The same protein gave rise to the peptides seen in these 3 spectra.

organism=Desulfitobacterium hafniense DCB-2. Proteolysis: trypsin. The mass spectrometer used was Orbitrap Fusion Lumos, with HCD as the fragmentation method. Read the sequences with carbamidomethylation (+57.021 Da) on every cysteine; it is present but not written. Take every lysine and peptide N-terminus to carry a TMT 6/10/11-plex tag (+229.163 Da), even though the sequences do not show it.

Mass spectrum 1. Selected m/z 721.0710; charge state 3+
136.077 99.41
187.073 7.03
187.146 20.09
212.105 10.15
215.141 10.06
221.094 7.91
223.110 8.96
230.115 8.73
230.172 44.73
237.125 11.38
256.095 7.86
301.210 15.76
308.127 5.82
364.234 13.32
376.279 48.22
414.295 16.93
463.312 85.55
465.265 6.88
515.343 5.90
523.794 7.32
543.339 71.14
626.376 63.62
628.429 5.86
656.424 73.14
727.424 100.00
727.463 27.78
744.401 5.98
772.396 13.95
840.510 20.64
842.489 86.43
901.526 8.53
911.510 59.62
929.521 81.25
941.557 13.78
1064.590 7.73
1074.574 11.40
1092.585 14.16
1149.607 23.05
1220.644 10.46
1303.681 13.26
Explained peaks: {"immonium Y": 136.077, "int AD": 187.073, "int TI-CO": 187.146, "int GAT-H2O": 212.105, "int TI": 215.141, "int YG": 221.094, "int GAT": 230.115, "whole tag": 230.172, "b1": 301.210, "int SYG": 308.127, "y1": 376.279, "b2": 414.295, "y2": 463.312, "a3": 515.343, "b3": 543.339, "y3": 626.376, "a4": 628.429, "b4": 656.424, "y4": 727.424, "b5": 727.463, "y5": 840.510, "b6": 842.489, "a7": 901.526, "b7-H2O": 911.510, "b7": 929.521, "y6": 941.557, "a8": 1064.590, "b8-H2O": 1074.574, "b8": 1092.585, "b9": 1149.607, "b10": 1220.644, "b11-H2O": 1303.681}
Potential peptides:
* ALELADSYGATITYSK (0.99)

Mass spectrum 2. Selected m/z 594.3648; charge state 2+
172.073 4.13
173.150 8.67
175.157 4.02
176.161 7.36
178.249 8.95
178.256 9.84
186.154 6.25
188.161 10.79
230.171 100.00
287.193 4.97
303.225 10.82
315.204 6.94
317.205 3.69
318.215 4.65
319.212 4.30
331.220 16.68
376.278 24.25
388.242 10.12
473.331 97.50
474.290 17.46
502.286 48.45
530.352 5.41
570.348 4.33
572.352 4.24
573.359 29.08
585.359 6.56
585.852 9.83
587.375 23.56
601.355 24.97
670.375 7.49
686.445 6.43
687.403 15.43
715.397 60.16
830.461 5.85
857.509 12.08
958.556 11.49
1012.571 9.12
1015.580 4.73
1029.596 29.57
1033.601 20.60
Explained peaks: {"int GN": 172.073, "whole tag": 230.171, "a1": 303.225, "b1": 331.220, "y1": 376.278, "b2": 388.242, "y2": 473.331, "a3": 474.290, "b3": 502.286, "y3-NH3": 570.348, "a4": 573.359, "precursor-H2O++": 585.359, "precursor-NH3++": 585.852, "y3": 587.375, "b4": 601.355, "y4": 686.445, "a5": 687.403, "b5": 715.397, "y6": 857.509}
Potential peptides:
* TGNVNPK (0.99)

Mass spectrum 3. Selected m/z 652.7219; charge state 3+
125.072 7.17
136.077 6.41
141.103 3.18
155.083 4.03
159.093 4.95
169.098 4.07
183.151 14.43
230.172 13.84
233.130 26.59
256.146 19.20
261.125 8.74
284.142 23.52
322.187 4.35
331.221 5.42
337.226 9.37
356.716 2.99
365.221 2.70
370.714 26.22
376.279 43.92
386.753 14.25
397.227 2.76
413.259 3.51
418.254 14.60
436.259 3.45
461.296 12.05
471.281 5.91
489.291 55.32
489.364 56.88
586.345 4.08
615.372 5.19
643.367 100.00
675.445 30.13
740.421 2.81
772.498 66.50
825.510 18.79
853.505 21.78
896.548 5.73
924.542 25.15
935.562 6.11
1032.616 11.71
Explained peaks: {"immonium Y": 136.077, "int AP-CO": 141.103, "int PG": 155.083, "immonium W": 159.093, "int AP": 169.098, "whole tag": 230.172, "int PY-CO": 233.130, "int PW-CO": 256.146, "int PY": 261.125, "int PW": 284.142, "b1": 331.221, "int PGPI": 365.221, "y1": 376.279, "y4++": 386.753, "int PWI": 397.227, "b2": 418.254, "int PGPIA": 436.259, "a3": 461.296, "b3-H2O": 471.281, "b3": 489.291, "y2": 489.364, "b4": 586.345, "a5": 615.372, "b5": 643.367, "y3": 675.445, "b6": 740.421, "y4": 772.498, "a7": 825.510, "b7": 853.505, "a8": 896.548, "b8": 924.542, "y5": 935.562, "y6": 1032.616}
Potential peptides:
* TSAPGPIAPYPWIK (0.99)

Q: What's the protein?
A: Glycoside hydrolase family 18 (Dhaf_4489, B8FWJ2).

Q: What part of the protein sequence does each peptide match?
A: TGNVNPK (337-343), TSAPGPIAPYPWIK (538-551), ALELADSYGATITYSK (601-616).

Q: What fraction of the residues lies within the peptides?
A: Coverage = 37/688 residues = 5%.